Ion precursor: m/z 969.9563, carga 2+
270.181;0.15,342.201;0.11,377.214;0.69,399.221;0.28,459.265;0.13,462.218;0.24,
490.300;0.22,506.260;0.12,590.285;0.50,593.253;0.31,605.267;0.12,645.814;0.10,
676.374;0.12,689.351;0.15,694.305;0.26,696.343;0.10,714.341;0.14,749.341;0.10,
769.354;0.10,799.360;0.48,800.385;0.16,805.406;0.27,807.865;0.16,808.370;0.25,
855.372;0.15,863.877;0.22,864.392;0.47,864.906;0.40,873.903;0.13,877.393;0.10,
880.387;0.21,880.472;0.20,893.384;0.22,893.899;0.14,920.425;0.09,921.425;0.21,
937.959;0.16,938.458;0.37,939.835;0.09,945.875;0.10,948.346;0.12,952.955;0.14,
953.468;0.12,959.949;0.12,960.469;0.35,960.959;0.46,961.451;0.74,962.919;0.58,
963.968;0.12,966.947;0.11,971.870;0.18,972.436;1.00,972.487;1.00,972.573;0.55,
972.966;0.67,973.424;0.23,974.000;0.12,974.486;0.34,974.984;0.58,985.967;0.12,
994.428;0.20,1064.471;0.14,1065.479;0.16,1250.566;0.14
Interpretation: VLETM[Oxidation]VDTNDEWITTR
Confidence: 99%
PTMs: oxidation on M5
Theoretical neutral mass: 1937.9041 Da
Bond coverage: 9 of 15
Measured neutral mass: 1937.898 Da
Fragment ions: 377.214 [y3 +TTR] | 490.300 [y4 +I] | 676.374 [y5 +W] | 805.406 [y6 +E] | 1250.566 [y10] | 799.360 [y13^2+ +TM[Oxidation]V] | 863.877 [y14^2+ +E] | 920.425 [y15^2+ +L] | 342.201 [b3 +VLE] | 590.285 [b5 +TM[Oxidation]] | 689.351 [b6 +V] | 855.372 [y14-NH3^2+] | 937.959 [parent-CH4SO^2+] | 960.959 [parent-H2O^2+] | 961.451 [parent-NH3^2+]

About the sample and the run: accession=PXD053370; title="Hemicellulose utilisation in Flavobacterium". The sample was prepared from Flavobacterium sp. F52. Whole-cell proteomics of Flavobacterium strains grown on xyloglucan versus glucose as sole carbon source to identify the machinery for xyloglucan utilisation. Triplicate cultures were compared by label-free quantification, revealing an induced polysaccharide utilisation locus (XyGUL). enzyme=trypsin. Measurements were performed with Orbitrap Fusion as the instrument.